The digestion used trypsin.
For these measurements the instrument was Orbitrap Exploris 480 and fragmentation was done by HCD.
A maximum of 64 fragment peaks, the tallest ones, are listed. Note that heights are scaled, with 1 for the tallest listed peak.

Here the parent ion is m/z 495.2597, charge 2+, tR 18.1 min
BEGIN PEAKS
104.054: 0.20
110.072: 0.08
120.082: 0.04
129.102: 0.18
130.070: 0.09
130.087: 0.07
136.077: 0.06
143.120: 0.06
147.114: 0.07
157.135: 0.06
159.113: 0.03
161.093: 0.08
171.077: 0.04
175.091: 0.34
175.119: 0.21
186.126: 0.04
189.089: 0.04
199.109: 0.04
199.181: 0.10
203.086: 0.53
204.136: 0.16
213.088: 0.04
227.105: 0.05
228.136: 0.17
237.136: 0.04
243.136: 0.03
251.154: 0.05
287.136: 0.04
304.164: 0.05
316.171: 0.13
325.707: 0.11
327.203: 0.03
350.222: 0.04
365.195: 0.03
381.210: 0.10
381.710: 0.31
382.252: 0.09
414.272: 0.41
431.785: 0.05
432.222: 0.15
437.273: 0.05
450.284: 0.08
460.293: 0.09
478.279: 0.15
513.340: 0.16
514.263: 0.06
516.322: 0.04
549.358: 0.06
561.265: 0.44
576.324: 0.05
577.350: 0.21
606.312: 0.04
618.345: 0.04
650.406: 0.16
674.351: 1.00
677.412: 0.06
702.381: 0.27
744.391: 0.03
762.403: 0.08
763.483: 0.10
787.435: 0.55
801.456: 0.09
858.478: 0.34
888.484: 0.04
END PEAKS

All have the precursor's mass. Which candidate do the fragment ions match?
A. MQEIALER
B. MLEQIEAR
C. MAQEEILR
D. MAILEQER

MAILEQER (D). The number of matched b and y ions is 3 for A, 2 for B, 4 for C and 9 for D.

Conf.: 99%
Peak assignments:
104.054 → imm M
175.091 → a2
175.119 → y1
203.086 → b2
243.136 → int LE
287.136 → y2-NH3
304.164 → y2
316.171 → b3
432.222 → y3
561.265 → y4
674.351 → y5
787.435 → y6
858.478 → y7
Probably co-isolated: AGVLHVPLGK [z=2] - y1 147.114, y2 204.136, b3 228.136, y4 414.272, b5 478.279, y5 513.340, b6 577.350, y6 650.406, y7 763.483